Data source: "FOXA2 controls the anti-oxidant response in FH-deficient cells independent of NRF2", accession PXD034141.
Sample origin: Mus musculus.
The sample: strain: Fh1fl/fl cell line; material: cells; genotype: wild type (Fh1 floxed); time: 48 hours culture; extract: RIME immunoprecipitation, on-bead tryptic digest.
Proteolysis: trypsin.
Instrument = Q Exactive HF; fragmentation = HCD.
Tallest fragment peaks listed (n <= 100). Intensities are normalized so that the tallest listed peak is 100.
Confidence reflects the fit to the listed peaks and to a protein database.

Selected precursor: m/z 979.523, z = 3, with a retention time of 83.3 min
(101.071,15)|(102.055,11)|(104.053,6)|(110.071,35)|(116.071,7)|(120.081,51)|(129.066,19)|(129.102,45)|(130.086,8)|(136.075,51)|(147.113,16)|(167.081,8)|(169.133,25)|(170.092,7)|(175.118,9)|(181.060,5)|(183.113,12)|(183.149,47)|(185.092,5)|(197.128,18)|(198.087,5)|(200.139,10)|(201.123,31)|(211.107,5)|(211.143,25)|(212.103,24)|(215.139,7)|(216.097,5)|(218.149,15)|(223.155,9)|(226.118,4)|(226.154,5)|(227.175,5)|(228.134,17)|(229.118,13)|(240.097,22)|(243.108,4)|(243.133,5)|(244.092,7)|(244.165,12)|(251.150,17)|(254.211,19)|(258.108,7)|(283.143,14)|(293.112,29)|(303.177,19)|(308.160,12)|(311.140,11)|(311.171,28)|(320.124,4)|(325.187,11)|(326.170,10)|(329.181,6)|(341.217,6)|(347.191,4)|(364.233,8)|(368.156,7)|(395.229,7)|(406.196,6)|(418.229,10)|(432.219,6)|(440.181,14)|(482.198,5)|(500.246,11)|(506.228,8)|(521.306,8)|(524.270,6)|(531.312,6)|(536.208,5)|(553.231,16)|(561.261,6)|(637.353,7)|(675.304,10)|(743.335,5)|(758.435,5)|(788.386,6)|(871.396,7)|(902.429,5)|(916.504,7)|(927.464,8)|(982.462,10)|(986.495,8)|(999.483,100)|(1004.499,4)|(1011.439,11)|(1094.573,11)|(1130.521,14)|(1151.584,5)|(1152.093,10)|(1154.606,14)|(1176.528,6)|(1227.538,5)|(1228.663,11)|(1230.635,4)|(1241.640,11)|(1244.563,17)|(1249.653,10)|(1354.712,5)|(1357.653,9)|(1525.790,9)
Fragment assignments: 136.08 imm(Y) | 120.08 imm(F) | 129.10 y1-H2O | 110.07 imm(H) | 201.12 a2 | 311.17 int. PVN | 147.11 y1 | 1154.61 y10 | 229.12 b2 | 308.16 b3-H2O | 1241.64 y11 | 102.06 a1 | 1094.57 y20 2+ | 325.19 int. NPI | 1152.09 y21 2+ isotope | 1249.65 y23 2+ | 326.17 b3 | 1525.79 y14 | 521.31 int. PLPVN | 130.09 y1-NH3 | 395.23 y3 | 637.35 y5 | 104.05 imm(M) | 524.27 y4 | 211.11 b2-H2O | 1354.71 y12 | 1151.58 y21 2+
Sequence: EVPLPVNPILMAHGNISPSAYVLETFK
Estimated probability: 0.99
Other contenders: n/a
Share of listed intensity explained: 34%; Bond coverage: 13 of 26; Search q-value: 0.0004; Organism: Mus musculus; Neutral mass: 2935.547 Da; Order not shown by the fragments: E1-V2, P5-V6, P8-H13, G14-N15, P18-V22, T25-F26